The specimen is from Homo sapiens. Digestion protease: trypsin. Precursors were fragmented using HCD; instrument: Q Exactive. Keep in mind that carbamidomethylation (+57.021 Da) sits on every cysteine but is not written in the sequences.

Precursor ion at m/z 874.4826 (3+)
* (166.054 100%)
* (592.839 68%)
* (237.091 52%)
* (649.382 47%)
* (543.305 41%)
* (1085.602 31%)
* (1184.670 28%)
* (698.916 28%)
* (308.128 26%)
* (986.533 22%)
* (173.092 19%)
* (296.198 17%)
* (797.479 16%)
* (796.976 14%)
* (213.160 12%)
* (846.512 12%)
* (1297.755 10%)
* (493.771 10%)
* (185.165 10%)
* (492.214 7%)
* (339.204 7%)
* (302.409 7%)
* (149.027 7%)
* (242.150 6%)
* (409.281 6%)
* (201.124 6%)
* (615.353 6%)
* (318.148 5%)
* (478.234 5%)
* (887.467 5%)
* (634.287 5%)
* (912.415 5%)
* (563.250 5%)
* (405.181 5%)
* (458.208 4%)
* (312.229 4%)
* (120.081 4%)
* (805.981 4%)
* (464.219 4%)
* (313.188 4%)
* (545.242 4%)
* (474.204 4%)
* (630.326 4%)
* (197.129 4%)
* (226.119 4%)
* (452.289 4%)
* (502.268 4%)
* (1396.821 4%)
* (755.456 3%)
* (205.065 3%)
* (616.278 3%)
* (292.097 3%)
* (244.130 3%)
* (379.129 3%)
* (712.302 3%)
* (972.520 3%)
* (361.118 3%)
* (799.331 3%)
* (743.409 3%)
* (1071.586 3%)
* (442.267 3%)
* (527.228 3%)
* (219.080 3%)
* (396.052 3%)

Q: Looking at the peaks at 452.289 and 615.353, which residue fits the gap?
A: A gap of 163.064 fits tyrosine (Y), residue mass 163.063.

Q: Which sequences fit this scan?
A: IPQLYQSGVVVLVLTVLSSM[+15.9949]GLAAM[+15.9949]
Chance of being right: 98%

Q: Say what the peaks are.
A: 166.054 is y1 | 173.092 is y2-CH4SO | 185.165 is internal VL-CO | 201.124 is internal TV | 205.065 is internal M[+15.9949]G | 213.160 is internal VL | 219.080 is y2-H2O | 226.119 is internal PQ | 237.091 is y2 | 242.150 is internal QL | 244.130 is y3-CH4SO | 292.097 is internal SM[+15.9949]G | 308.128 is y3 | 312.229 is internal VVL | 313.188 is internal GLAA | 318.148 is internal M[+15.9949]GL | 339.204 is b3 | 379.129 is internal SSM[+15.9949]G | 405.181 is internal SM[+15.9949]GL | 452.289 is b4 | 478.234 is y5 | 502.268 is internal PQLY | 615.353 is b5 | 630.326 is internal PQLYQ | 712.302 is y7 | 743.409 is b6 | 799.331 is y8 | 887.467 is b8 | 912.415 is y9 | 986.533 is b9 | 1085.602 is b10 | 1184.670 is b11 | 1297.755 is b12 | 1396.821 is b13

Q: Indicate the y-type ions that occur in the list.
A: y1, y2, y3, y5, y7, y8 and y9.

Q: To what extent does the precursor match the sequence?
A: Referenced to the computed m/z of 874.4813, the error is +1.5 ppm.

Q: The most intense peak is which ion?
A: The signal at m/z 166.054 is annotated y1: the last residue (M), charge 1+.

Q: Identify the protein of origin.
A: Succinate dehydrogenase cytochrome b560 subunit, mitochondrial (SDHC, Q99643), residues 145 to 169.